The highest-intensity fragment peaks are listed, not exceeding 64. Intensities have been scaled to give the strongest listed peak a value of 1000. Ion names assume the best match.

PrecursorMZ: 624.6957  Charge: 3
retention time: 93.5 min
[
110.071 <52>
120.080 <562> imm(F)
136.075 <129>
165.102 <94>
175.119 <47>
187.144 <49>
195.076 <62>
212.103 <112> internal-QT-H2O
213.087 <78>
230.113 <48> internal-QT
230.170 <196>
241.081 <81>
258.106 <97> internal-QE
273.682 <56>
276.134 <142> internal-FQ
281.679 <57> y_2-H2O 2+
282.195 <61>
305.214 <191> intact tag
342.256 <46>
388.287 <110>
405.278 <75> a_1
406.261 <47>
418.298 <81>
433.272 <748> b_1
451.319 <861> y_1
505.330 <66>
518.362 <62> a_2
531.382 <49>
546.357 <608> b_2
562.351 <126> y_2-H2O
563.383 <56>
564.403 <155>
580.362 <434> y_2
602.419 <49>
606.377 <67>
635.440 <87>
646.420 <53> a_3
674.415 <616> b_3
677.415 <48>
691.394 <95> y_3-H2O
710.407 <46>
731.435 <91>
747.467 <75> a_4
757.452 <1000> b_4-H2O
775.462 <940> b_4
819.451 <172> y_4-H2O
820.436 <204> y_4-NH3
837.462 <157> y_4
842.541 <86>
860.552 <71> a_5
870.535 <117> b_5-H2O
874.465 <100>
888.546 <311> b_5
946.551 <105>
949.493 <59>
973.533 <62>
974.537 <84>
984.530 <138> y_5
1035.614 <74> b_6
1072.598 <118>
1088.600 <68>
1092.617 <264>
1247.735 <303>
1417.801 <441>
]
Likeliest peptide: (tmtpro)-QLQTLFQEEK(tmtpro) - 0.99
PTMs: a TMTpro tag on the N-terminus and a TMTpro tag on K10; Elemental formula: C72[13C]14H140N16[15N]4O25; Calculated mass: 1871.0650 Da; Mass error: +0.2 ppm; Measured neutral mass: 1871.065 Da; Stretches of unproven order: Q7-E8

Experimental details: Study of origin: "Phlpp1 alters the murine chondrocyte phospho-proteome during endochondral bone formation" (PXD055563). Species: Mus musculus. Recorded for this sample: material: chondrocytes; extract: total protein (unenriched); fraction: 09. Proteolysis was carried out with trypsin. The peptides were measured on Orbitrap Fusion Lumos.